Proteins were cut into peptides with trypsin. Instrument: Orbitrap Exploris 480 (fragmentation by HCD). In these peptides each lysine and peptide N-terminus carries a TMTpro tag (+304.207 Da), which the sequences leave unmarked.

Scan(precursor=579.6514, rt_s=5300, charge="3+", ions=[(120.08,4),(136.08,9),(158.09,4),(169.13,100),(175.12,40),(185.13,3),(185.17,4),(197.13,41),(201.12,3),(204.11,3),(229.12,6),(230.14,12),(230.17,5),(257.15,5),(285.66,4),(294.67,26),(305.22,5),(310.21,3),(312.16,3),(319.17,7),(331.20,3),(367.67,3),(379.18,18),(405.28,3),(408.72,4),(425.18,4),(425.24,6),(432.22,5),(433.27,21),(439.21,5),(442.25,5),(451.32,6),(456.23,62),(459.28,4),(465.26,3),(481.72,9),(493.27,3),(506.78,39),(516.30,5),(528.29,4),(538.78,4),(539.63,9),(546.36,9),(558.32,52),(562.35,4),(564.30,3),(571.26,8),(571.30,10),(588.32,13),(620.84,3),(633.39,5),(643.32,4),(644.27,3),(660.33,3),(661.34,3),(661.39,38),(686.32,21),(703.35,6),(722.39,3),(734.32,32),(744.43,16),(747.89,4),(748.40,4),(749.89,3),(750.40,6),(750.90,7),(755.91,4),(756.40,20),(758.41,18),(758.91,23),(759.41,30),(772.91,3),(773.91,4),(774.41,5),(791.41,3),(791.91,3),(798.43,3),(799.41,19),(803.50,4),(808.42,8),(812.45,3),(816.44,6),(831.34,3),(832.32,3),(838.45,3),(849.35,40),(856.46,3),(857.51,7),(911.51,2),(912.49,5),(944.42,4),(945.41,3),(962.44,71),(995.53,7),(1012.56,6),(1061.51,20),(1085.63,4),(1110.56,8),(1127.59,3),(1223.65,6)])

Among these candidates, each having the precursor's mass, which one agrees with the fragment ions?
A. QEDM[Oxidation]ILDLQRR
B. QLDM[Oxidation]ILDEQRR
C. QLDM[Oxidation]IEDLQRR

Option B. Matched b and y ions: 5 for A, 14 for B and 11 for C.

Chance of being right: 0.99
Annotated peaks: 175.12 -> y_1 | 459.28 -> y_3 | 230.14 -> y_3^2 | 588.32 -> y_4 | 294.67 -> y_4^2 | 703.35 -> y_5 | 816.44 -> y_6 | 408.72 -> y_6^2 | 465.26 -> y_7^2 | 538.78 -> y_8^2 | 433.27 -> b_1 | 546.36 -> b_2 | 661.39 -> b_3 | 808.42 -> b_4 | 158.09 -> y_1-NH3 | 442.25 -> y_3-NH3 | 571.30 -> y_4-NH3 | 285.66 -> y_4-H2O^2 | 686.32 -> y_5-NH3 | 798.43 -> y_6-H2O | 799.41 -> y_6-NH3 | 911.51 -> y_7-H2O | 912.49 -> y_7-NH3 | 1012.56 -> y_8-CH4SO | 506.78 -> y_8-CH4SO^2 | 1127.59 -> y_9-CH4SO | 744.43 -> b_4-CH4SO | 857.51 -> b_5-CH4SO | 1085.63 -> b_7-CH4SO | 772.91 -> b_10-H2O^2 | 405.28 -> a_1 | 633.39 -> a_3 | 558.32 -> p-CH4SO^3 | 305.22 -> intact tag